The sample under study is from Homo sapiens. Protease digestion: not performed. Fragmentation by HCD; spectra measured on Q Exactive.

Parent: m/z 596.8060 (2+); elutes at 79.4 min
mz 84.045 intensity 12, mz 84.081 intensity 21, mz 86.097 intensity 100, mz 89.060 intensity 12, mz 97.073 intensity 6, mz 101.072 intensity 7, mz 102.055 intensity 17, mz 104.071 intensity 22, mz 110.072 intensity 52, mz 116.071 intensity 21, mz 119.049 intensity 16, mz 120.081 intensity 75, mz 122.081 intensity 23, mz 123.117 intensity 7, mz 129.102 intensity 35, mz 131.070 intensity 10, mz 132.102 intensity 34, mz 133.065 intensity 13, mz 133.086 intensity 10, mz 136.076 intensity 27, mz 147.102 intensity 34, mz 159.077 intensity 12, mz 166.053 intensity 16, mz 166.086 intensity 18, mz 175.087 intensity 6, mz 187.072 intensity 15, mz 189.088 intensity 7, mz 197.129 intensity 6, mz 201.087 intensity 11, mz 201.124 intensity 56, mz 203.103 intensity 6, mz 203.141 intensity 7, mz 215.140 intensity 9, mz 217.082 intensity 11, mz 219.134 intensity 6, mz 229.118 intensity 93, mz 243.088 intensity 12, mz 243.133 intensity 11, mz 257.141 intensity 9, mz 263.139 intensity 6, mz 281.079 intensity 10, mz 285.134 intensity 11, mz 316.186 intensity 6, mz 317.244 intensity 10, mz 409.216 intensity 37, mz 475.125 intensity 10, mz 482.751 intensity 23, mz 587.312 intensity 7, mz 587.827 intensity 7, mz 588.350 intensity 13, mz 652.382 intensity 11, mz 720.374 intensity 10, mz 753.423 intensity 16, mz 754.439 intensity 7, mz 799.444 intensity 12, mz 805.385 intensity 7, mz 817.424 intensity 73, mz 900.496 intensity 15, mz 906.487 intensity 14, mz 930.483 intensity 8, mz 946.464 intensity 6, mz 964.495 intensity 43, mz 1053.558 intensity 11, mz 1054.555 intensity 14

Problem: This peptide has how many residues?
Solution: 10 amino acid residues.

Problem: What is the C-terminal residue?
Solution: Methionine [M].

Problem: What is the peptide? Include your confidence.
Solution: VEFPLRGLDM[Oxidation], 99%

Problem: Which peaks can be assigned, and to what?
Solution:
84.045	E-H2O immonium
86.097	L/I immonium
102.055	E immonium
120.081	F immonium
166.053	y1
201.124	a2
217.082	y2-CH4SO
229.118	b2
281.079	y2
409.216	y7++
482.751	y8++
652.382	int. PLRGLD
720.374	y6
753.423	y7-CH4SO
799.444	b7
817.424	y7
900.496	y8-CH4SO
964.495	y8

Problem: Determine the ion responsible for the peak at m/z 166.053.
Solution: The ion y1 accounts for m/z 166.053: the last residue (M), charge 1+.

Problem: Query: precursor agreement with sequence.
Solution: The calculated m/z equals 596.8052; accordingly, the error equals +1.4 ppm.